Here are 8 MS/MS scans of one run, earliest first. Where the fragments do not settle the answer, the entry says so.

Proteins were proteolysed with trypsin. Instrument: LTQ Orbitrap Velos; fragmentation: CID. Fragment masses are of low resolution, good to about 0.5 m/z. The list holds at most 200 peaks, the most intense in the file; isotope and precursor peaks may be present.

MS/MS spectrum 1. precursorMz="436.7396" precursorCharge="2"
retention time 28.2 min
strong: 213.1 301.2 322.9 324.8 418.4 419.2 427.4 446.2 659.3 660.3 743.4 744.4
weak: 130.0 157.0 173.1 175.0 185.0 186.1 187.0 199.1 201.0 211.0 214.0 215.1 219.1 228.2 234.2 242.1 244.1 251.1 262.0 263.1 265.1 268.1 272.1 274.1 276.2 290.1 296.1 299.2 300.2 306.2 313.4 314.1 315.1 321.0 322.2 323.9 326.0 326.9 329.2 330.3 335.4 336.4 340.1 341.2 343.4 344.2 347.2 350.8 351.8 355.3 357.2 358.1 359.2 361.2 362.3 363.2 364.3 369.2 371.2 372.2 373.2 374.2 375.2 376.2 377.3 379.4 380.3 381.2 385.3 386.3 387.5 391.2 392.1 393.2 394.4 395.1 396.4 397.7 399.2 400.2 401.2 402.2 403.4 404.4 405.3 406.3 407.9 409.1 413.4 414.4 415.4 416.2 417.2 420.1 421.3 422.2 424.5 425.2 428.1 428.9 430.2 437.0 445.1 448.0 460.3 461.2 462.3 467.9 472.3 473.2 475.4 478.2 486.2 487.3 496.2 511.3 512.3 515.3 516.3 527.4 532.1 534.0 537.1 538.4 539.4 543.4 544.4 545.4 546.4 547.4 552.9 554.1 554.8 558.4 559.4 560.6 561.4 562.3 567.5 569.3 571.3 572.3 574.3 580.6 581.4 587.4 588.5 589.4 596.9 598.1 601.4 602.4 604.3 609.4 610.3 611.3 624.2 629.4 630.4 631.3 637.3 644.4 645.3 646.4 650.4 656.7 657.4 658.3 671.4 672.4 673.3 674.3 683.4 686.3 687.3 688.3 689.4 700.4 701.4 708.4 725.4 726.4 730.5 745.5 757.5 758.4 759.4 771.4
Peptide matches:
1) EAILSDPK (confidence 0.99)
Matched peaks:
| m/z | ion |
|---|---|
| 201.0 | b2 |
| 296.1 | b3-H2O |
| 359.2 | y3 |
| 409.1 | b4-H2O |
| 446.2 | y4 |
| 496.2 | b5-H2O |
| 559.4 | y5 |
| 611.3 | b6-H2O |
| 672.4 | y6 |
| 673.3 | y6 isotope |
| 743.4 | y7 |

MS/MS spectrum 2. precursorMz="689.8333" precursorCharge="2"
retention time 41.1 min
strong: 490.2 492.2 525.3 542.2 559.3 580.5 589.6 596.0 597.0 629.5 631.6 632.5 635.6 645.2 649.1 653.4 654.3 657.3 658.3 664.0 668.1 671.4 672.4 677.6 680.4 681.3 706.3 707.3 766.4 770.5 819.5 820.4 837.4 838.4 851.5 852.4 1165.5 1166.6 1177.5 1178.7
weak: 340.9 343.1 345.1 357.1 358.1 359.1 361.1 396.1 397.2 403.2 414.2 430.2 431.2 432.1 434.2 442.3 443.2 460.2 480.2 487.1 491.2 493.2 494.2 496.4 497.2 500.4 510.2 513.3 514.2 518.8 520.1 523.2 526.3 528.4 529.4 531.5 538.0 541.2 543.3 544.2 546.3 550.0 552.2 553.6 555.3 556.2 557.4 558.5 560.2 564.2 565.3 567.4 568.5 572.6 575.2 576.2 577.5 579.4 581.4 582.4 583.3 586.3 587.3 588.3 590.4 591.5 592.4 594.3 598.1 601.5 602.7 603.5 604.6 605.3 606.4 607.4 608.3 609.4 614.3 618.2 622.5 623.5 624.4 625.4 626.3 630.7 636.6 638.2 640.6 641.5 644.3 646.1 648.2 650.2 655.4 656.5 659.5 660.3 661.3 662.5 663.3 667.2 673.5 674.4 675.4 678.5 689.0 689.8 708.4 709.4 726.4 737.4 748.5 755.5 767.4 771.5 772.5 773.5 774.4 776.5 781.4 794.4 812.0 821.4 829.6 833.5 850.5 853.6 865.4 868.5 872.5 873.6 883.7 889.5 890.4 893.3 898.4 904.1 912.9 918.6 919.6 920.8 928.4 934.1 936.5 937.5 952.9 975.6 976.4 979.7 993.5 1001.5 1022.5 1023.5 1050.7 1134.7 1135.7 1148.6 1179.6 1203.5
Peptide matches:
1) NVDNVALYEEGR (confidence 0.99)
Matched peaks:
| m/z | ion |
|---|---|
| 361.1 | y3 |
| 443.2 | b4 |
| 490.2 | y4 |
| 491.2 | y4 isotope |
| 514.2 | a5 |
| 542.2 | b5 |
| 543.3 | b5 isotope |
| 653.4 | y5 |
| 654.3 | y5 isotope |
| 680.4 | precursor-H2O++ |
| 709.4 | b7-NH3 |
| 726.4 | b7 |
| 766.4 | y6 |
| 767.4 | y6 isotope |
| 837.4 | y7 |
| 838.4 | y7 isotope |
| 889.5 | b8 |
| 1001.5 | b9-NH3 |
| 1165.5 | y10 |
| 1166.6 | y10 isotope |

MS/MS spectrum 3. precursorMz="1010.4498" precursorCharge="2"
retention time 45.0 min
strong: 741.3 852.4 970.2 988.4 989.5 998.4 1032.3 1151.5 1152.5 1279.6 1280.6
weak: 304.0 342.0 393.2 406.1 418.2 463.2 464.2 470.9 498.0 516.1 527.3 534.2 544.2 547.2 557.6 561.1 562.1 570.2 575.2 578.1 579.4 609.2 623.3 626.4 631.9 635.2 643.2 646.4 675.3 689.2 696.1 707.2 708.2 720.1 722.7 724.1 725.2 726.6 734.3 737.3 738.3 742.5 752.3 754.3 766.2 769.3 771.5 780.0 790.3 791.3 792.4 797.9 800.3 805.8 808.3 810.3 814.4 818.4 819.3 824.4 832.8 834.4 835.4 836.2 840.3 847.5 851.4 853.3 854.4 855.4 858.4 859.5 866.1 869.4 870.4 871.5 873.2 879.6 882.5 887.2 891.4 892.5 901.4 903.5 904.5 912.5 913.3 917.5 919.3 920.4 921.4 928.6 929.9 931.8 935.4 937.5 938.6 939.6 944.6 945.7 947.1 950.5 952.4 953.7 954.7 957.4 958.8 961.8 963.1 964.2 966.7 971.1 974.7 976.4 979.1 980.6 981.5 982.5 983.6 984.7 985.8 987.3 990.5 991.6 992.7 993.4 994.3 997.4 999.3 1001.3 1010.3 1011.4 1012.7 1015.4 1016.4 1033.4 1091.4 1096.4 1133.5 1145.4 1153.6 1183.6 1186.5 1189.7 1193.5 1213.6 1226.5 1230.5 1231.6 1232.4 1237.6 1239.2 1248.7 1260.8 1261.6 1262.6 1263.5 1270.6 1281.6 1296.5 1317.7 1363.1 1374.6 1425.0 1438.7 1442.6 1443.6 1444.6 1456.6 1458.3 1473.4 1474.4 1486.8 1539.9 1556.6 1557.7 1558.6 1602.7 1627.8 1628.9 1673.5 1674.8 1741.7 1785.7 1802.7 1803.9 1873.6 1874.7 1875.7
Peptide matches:
1) DYNANYQYPTGSVEAEAK (confidence 0.99)
Matched peaks:
| m/z | ion |
|---|---|
| 418.2 | y4 |
| 464.2 | b4 |
| 547.2 | y5 |
| 561.1 | b5-NH3 |
| 562.1 | b5-NH3 isotope |
| 578.1 | b5 |
| 646.4 | y6 |
| 724.1 | b6-NH3 |
| 725.2 | b6-NH3 isotope |
| 741.3 | b6 |
| 742.5 | b6 isotope |
| 790.3 | y8 |
| 791.3 | y8 isotope |
| 852.4 | b7-NH3 |
| 853.3 | b7-NH3 isotope |
| 869.4 | b7 |
| 870.4 | b7 isotope |
| 871.5 | y16++ |
| 891.4 | y9 |
| 892.5 | y9 isotope |
| 988.4 | y10 |
| 989.5 | y10 isotope |
| 1015.4 | b8-NH3 |
| 1016.4 | b8-NH3 isotope |
| 1032.3 | b8 |
| 1033.4 | b8 isotope |
| 1133.5 | y11-H2O |
| 1151.5 | y11 |
| 1152.5 | y11 isotope |
| 1230.5 | b10 |
| 1231.6 | b10 isotope |
| 1279.6 | y12 |
| 1280.6 | y12 isotope |
| 1442.6 | y13 |
| 1443.6 | y13 isotope |
| 1473.4 | b13 |
| 1474.4 | b13 isotope |
| 1556.6 | y14 |
| 1557.7 | y14 isotope |
| 1602.7 | b14 |
| 1802.7 | b16 |
| 1803.9 | b16 isotope |

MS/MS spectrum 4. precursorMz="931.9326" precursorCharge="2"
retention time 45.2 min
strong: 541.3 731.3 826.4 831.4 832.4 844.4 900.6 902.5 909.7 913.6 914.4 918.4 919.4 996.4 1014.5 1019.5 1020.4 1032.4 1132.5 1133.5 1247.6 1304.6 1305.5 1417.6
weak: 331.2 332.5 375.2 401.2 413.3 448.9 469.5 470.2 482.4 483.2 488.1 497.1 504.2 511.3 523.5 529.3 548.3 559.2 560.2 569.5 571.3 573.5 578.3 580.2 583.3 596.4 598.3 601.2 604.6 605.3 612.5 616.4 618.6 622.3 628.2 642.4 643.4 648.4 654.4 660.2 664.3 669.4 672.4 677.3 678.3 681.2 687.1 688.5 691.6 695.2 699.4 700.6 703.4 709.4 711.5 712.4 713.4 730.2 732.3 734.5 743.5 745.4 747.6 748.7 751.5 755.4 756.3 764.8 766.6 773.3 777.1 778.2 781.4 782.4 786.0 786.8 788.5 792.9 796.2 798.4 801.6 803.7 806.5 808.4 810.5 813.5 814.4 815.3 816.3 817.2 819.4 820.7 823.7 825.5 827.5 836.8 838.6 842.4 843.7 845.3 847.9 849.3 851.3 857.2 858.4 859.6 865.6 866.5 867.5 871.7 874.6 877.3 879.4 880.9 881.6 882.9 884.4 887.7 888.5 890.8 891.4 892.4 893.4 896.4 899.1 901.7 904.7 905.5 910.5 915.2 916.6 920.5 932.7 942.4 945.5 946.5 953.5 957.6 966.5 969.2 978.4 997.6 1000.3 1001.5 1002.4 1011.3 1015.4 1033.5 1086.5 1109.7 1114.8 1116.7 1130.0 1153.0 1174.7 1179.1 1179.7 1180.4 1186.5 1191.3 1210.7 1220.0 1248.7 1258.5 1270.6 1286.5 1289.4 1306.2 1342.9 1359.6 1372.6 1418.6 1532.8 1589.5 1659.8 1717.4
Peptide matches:
1) ATASDLGDITSPETNDAGK (confidence 0.99)
Matched peaks:
| m/z | ion |
|---|---|
| 331.2 | b4 |
| 504.2 | y5 |
| 541.3 | b6-H2O |
| 559.2 | b6 |
| 598.3 | b7-H2O |
| 605.3 | y6 |
| 713.4 | b8-H2O |
| 731.3 | b8 |
| 732.3 | b8 isotope |
| 814.4 | y8-NH3 |
| 815.3 | y8-NH3 isotope |
| 826.4 | b9-H2O |
| 827.5 | b9-H2O isotope |
| 831.4 | y8 |
| 832.4 | y8 isotope |
| 844.4 | b9 |
| 845.3 | b9 isotope |
| 896.4 | y18++ |
| 918.4 | y9 |
| 919.4 | y9 isotope |
| 945.5 | b10 |
| 946.5 | b10 isotope |
| 1014.5 | b11-H2O |
| 1015.4 | b11-H2O isotope |
| 1019.5 | y10 |
| 1020.4 | y10 isotope |
| 1032.4 | b11 |
| 1033.5 | b11 isotope |
| 1132.5 | y11 |
| 1133.5 | y11 isotope |
| 1247.6 | y12 |
| 1248.7 | y12 isotope |
| 1258.5 | b13 |
| 1304.6 | y13 |
| 1305.5 | y13 isotope |
| 1359.6 | b14 |
| 1417.6 | y14 |
| 1418.6 | y14 isotope |
| 1532.8 | y15 |
| 1659.8 | b17 |

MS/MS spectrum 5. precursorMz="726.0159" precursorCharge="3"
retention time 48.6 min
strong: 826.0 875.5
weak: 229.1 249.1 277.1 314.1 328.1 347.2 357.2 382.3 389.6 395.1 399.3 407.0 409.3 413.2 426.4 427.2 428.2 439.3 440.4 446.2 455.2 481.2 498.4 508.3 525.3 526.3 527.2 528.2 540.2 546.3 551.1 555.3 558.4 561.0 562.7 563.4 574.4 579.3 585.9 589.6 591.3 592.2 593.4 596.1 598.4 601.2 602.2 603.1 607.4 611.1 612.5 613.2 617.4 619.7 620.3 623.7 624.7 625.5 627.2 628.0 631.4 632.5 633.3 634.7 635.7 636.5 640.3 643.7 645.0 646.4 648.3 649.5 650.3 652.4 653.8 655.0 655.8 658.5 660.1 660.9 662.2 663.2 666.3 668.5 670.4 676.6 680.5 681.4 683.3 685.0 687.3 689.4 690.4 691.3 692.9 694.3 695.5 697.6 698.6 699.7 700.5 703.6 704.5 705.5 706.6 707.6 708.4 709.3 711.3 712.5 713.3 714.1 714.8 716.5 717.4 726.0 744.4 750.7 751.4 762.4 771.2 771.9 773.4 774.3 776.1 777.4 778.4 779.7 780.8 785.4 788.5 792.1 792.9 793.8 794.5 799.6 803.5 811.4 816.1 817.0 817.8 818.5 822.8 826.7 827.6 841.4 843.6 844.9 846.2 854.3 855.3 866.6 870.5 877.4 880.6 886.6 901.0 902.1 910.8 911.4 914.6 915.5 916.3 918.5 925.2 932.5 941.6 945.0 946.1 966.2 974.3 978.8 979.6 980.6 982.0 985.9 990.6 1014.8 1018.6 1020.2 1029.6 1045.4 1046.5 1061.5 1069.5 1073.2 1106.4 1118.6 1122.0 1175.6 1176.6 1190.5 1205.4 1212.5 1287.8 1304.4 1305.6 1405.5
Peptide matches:
1) VDIVVPQDNM(ox)GDVM(ox)GQVTAR (confidence 0.90)
Matched peaks:
| m/z | ion |
|---|---|
| 328.1 | b3 |
| 427.2 | b4 |
| 428.2 | b4 isotope |
| 526.3 | b5 |
| 527.2 | b5 isotope |
| 631.4 | y6 |
| 632.5 | y6 isotope |
| 817.0 | y15-H2O++ |
| 826.0 | y15++ |
| 875.5 | y16++ |

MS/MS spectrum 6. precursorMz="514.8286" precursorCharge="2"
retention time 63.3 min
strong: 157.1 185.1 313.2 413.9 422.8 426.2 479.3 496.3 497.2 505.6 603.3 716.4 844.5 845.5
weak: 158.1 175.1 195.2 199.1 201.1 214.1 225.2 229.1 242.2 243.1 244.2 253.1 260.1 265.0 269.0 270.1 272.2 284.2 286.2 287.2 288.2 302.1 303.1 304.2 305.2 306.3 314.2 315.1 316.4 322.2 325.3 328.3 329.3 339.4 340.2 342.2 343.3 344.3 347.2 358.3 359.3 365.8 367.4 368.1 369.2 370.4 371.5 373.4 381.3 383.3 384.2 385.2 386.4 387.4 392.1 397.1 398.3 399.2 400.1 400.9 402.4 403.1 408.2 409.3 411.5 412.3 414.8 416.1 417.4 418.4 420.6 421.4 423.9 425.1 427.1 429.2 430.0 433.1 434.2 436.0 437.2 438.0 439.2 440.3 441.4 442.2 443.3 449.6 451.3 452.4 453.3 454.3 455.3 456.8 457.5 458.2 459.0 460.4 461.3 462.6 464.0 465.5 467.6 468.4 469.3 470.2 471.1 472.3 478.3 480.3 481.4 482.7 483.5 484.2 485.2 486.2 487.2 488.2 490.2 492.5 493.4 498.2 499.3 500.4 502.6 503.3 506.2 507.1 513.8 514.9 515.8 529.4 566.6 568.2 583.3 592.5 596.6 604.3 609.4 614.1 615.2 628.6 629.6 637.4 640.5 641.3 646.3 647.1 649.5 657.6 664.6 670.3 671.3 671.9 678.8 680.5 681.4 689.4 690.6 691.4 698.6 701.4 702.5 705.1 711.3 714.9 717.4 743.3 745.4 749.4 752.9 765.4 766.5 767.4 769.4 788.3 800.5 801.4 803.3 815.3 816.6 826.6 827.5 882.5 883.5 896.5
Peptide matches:
1) AIQLPFVIK (confidence 0.99)
Matched peaks:
| m/z | ion |
|---|---|
| 157.1 | a2 |
| 185.1 | b2 |
| 260.1 | y2 |
| 302.1 | y5++ |
| 313.2 | b3 |
| 398.3 | a4 |
| 422.8 | y7++ |
| 426.2 | b4 |
| 427.1 | b4 isotope |
| 479.3 | y8++ |
| 505.6 | precursor-H2O++ |
| 603.3 | y5 |
| 604.3 | y5 isotope |
| 716.4 | y6 |
| 717.4 | y6 isotope |
| 769.4 | b7 |
| 827.5 | y7-NH3 |
| 844.5 | y7 |
| 845.5 | y7 isotope |
| 882.5 | b8 |
| 883.5 | b8 isotope |

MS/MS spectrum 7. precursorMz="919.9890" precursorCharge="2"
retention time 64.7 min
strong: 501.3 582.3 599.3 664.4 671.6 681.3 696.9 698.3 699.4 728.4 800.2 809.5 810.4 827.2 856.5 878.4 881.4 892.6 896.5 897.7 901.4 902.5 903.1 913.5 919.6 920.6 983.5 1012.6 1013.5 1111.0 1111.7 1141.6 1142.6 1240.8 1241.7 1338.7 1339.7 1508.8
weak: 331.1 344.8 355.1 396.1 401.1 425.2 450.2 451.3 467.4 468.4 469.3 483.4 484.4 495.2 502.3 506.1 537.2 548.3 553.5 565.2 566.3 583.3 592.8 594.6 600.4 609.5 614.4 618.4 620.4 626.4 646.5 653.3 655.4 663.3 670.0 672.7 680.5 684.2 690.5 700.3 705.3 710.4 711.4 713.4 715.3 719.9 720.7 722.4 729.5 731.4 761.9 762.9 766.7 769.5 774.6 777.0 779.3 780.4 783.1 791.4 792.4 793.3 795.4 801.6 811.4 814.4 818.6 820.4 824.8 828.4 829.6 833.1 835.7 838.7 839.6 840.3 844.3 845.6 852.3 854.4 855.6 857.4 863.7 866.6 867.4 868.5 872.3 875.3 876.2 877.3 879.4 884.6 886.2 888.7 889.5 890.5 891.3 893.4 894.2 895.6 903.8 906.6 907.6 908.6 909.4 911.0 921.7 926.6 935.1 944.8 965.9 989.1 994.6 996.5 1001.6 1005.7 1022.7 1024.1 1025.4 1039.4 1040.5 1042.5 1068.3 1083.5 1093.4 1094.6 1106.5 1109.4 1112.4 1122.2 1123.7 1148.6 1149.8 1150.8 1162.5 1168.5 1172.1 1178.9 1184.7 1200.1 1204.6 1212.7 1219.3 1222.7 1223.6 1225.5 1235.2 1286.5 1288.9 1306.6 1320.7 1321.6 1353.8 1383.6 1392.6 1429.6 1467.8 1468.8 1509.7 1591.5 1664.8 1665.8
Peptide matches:
1) DAANNLVEVGQGGIGLGVR (confidence 0.60)
2) DAANNLVEVGQGGLGLGVR (confidence 0.40)
Matched peaks (first sequence):
| m/z | ion |
|---|---|
| 331.1 | y3 |
| 355.1 | b4-NH3 |
| 501.3 | y5 |
| 502.3 | y5 isotope |
| 582.3 | b6-NH3 |
| 583.3 | b6-NH3 isotope |
| 599.3 | b6 |
| 600.4 | b6 isotope |
| 614.4 | y6 |
| 671.6 | y7 |
| 672.7 | y7 isotope |
| 681.3 | b7-NH3 |
| 698.3 | b7 |
| 728.4 | y8 |
| 729.5 | y8 isotope |
| 809.5 | b8-H2O |
| 827.2 | y17++ or b8 |
| 856.5 | y9 |
| 857.4 | y9 isotope |
| 896.5 | y10-NH3 |
| 909.4 | b9-NH3 |
| 913.5 | y10 |
| 983.5 | b10 |
| 1012.6 | y11 |
| 1013.5 | y11 isotope |
| 1123.7 | y12-H2O |
| 1141.6 | y12 |
| 1142.6 | y12 isotope |
| 1168.5 | b12 |
| 1222.7 | y13-H2O |
| 1225.5 | b13 |
| 1240.8 | y13 |
| 1241.7 | y13 isotope |
| 1320.7 | b14-H2O |
| 1338.7 | b14 |
| 1353.8 | y14 |
| 1467.8 | y15 |
| 1508.8 | b16 |
| 1509.7 | b16 isotope |
| 1664.8 | b18 |
| 1665.8 | b18 isotope |

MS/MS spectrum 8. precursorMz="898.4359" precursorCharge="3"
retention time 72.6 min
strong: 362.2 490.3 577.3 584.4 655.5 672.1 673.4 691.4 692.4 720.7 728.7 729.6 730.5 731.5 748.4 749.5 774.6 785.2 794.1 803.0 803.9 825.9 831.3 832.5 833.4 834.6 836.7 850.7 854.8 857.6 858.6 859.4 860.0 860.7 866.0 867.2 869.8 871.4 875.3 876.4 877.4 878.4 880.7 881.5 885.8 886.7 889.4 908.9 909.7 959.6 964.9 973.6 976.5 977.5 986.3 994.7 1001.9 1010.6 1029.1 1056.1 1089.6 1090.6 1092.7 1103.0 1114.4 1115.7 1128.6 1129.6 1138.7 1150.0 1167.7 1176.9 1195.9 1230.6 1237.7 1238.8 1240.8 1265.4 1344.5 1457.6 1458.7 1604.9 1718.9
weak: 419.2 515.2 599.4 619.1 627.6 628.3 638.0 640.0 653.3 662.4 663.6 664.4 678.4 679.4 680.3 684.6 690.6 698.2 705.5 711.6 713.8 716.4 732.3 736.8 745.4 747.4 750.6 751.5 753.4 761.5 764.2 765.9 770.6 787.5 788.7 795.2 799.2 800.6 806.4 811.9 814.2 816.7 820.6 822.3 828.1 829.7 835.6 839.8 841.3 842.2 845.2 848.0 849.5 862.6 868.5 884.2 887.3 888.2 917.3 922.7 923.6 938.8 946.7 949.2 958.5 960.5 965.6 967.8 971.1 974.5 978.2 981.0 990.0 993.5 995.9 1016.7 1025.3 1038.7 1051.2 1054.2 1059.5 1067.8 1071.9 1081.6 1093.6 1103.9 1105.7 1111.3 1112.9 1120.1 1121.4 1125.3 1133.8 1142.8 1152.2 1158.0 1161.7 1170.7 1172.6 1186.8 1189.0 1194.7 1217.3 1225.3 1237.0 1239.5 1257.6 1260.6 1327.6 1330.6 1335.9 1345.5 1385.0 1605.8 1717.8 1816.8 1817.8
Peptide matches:
1) LADNTSNDPSISELFIVEGNSAGGSAK (confidence 0.99)
Matched peaks:
| m/z | ion |
|---|---|
| 362.2 | y4 |
| 419.2 | y5 |
| 490.3 | y6 |
| 515.2 | b5 |
| 577.3 | y7 |
| 691.4 | y8 |
| 716.4 | b7 |
| 729.6 | b14++ |
| 748.4 | y9 |
| 749.5 | y9 isotope |
| 794.1 | b15-H2O++ |
| 803.0 | b15++ |
| 831.3 | b8 |
| 832.5 | b8 isotope |
| 859.4 | b16++ |
| 877.4 | y10 |
| 878.4 | y10 isotope |
| 908.9 | b17++ |
| 958.5 | y11-H2O |
| 973.6 | b18++ |
| 976.5 | y11 |
| 977.5 | y11 isotope |
| 1089.6 | y12 |
| 1103.0 | b21++ |
| 1128.6 | b11 |
| 1457.6 | b14 |
| 1458.7 | b14 isotope |
| 1717.8 | b16 |